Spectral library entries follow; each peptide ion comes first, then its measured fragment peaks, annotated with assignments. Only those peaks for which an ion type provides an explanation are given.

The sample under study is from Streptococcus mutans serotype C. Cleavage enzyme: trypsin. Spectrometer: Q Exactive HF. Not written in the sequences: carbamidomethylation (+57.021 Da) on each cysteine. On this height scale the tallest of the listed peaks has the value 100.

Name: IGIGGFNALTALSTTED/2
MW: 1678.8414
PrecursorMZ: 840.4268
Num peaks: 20
120.081 37 imm F
134.045 13 y1
143.118 11 a2
171.113 15 b2
228.134 63 int. GIG
245.076 100 y2-H2O
262.119 9 int. GGF
263.087 17 y2
341.220 31 b4
346.126 12 y3-H2O
364.135 30 y3
642.323 14 b7-NH3
659.345 11 b7
712.377 10 b8-H2O
713.360 14 b8-NH3
730.389 18 b8
826.445 11 b9-NH3
926.501 34 b10-H2O
1015.548 52 b11
1128.638 11 b12
P(correct): 99%

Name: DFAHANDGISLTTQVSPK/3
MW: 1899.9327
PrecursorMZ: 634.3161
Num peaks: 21
147.113 33 y1
226.154 11 y2-H2O
235.107 12 a2
244.166 49 y2
263.103 10 b2
331.199 52 y3
377.145 13 b7-H2O++
430.271 12 y4
471.201 27 b4
542.233 10 b5
558.322 8 y5
656.279 8 b6
659.374 41 y6
760.420 93 y7
771.297 20 b7
828.325 100 b8
873.502 21 y8
941.412 32 b9
960.541 58 y9
1010.434 38 b10-H2O
1028.434 10 b10
P(correct): 99%

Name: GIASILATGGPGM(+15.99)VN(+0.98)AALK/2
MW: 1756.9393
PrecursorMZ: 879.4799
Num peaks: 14
143.118 34 a2
171.113 31 b2
242.150 31 b3
311.171 99 b4-H2O
329.183 34 b4
402.272 47 y4
424.255 100 b5-H2O
517.298 37 y5
974.491 27 y10
1031.516 96 y11
1132.560 77 y12
1203.604 40 y13
1204.611 41 y13 isotope
1316.694 43 y14
P(correct): 95%